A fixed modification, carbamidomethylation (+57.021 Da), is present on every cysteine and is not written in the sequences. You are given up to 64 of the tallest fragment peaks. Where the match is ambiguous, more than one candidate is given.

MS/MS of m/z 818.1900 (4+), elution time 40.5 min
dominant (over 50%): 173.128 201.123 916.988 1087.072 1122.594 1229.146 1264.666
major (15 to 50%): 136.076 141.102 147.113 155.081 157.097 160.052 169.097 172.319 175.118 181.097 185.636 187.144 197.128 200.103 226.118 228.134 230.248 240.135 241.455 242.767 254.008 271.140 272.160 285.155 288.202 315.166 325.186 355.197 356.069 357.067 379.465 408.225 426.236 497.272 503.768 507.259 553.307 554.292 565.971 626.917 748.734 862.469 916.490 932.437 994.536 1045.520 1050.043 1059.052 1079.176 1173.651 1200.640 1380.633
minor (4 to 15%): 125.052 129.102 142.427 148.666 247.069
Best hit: SLATAAGAVAGGVAGQGVQSAMNKTQGVELEIRK
Estimated probability: 90%
Modified residues: none | Bond coverage: 10 of 33 | Protein: Outer membrane lipoprotein SlyB (slyB, P0A906) | Taxon: Escherichia coli | Neutral mass: 3268.731 Da | Stretches of unproven order: S1-L2, T4-V9, G12-V13, G15-Q16, G17-V18, Q19-R33
Fragment matches: 147.113 is y1; 916.490 is y16²⁺; 994.536 is y18²⁺; 1087.072 is y20²⁺; 1122.594 is y21²⁺; 748.734 is y21³⁺; 1200.640 is y23²⁺; 1229.146 is y24²⁺; 1264.666 is y25²⁺; 201.123 is b2; 272.160 is b3; 129.102 is y1-H2O; 1050.043 is y19-NH3²⁺; 355.197 is b4-H2O; 426.236 is b5-H2O; 497.272 is b6-H2O; 554.292 is b7-H2O; 173.128 is a2; 157.097 is internal GV; 200.103 is internal AAG; 228.134 is internal VQ; 271.140 is internal AAGA; 285.155 is internal QGV; 315.166 is internal VQS; 916.988 is y16²⁺ 13C

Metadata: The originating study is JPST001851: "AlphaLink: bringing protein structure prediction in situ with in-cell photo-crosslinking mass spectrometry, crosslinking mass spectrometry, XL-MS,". The specimen is from Escherichia coli. Escherichia coli K12 cells were grown with the photo-reactive amino acid photo-leucine and UV crosslinked in vivo; the membrane fraction was digested and crosslinked peptides enriched by strong cation exchange and size-exclusion chromatography. The crosslinks serve as distance restraints for AlphaLink, a modified AlphaFold2 that integrates experimental contacts into structure prediction. Sample details: run type: fraction series; strain: K12; material: cells; treatment: photo-leucine labelling and in-cell UV crosslinking; dose: 0.75 mM photo-leucine; time: 22 h growth; medium: M9 minimal medium with 0.2% glucose; extract: membrane fraction, crosslinked peptides enriched by SCX and SEC; fraction: SCX18_SEC6. Peptides were produced with trypsin as the protease. Instrument = Orbitrap Fusion Lumos.